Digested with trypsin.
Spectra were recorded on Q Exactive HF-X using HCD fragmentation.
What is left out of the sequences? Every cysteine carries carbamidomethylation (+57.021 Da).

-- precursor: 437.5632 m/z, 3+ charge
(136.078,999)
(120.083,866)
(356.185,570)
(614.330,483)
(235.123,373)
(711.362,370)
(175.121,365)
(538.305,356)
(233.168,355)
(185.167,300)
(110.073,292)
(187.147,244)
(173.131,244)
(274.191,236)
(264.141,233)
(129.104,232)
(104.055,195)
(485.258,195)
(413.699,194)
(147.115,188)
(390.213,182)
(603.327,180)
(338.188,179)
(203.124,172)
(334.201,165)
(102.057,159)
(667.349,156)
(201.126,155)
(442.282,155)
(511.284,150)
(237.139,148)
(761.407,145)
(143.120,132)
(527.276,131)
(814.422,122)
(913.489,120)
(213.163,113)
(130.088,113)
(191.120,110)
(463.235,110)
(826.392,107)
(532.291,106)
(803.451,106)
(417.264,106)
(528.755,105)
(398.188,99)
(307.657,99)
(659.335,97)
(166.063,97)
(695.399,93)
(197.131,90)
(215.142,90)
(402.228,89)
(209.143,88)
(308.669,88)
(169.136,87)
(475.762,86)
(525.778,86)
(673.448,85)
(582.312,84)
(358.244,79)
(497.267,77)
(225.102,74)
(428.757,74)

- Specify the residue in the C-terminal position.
  Arginine (R).

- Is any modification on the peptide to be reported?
  No.

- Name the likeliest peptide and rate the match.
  {"YPHVFETYVR": "near certain"}

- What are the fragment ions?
  102.057 Imm-E, 110.073 Imm-H, 120.083 Imm-F, 136.078 Imm-Y, 175.121 y1, 274.191 y2, 398.188 b3, 525.778 y8++, 538.305 y4, 667.349 y5, 814.422 y6, 913.489 y7
Likely co-fragmented peptide: LSHFPIMVDPSHGTGR (4+, m/z 438.48): 201.126 b2, 338.188 b3, 390.213 y4, 485.258 b4, 527.276 y5, 582.312 b5, 695.399 b6, 711.362 y7, 826.392 y8